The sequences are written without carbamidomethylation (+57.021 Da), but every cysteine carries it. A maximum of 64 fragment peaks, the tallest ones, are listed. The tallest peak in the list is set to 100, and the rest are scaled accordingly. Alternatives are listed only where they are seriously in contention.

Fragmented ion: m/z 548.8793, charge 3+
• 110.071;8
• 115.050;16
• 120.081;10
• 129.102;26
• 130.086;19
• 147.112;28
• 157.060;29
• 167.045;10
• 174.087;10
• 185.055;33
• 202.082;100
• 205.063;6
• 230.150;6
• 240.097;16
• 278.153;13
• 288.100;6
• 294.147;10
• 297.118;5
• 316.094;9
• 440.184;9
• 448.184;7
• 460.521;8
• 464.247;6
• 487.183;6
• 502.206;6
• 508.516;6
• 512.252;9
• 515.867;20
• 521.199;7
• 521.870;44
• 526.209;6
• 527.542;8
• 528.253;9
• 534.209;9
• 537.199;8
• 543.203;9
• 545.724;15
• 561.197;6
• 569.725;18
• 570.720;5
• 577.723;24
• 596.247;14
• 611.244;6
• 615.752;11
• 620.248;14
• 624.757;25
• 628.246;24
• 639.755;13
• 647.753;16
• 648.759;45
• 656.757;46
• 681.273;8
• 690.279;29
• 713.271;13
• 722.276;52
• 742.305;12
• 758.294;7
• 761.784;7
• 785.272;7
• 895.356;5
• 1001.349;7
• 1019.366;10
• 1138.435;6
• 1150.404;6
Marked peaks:
* 147.112 = y1 +K
* 278.153 = y2 +M
* 512.252 = y4 +SF
* 742.305 = y6 +DD
* 440.184 = y7^2 +H
* 526.209 = y9^2 +GD
* 1138.435 = y10 +S
* 569.725 = y10^2
* 620.248 = y11^2 +T
* 648.759 = y12^2 +G
* 722.276 = y13^2 +M[+15.9949]
* 202.082 = b2 +SN
* 129.102 = y1-H2O
* 130.086 = y1-NH3
* 611.244 = y11-H2O^2
* 639.755 = y12-H2O^2
* 690.279 = y13-CH4SO^2
* 713.271 = y13-H2O^2
* 185.055 = b2-NH3
* 174.087 = a2
* 527.542 = prec-CH4SO^3
* 543.203 = prec-NH3^3
* 205.063 = int M[+15.9949]G
* 110.071 = imm. H
* 120.081 = imm. F
Candidate: SNM[+15.9949]GTSGDHDDSFMK, toss-up; alternatively SNMGTSGDHDDSFM[+15.9949]K, toss-up
The fragments leave the site open.
Precursor neutral mass: 1643.616 Da

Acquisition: Derived from Homo sapiens. Protease for the digest: trypsin. The spectra were recorded with HCD fragmentation.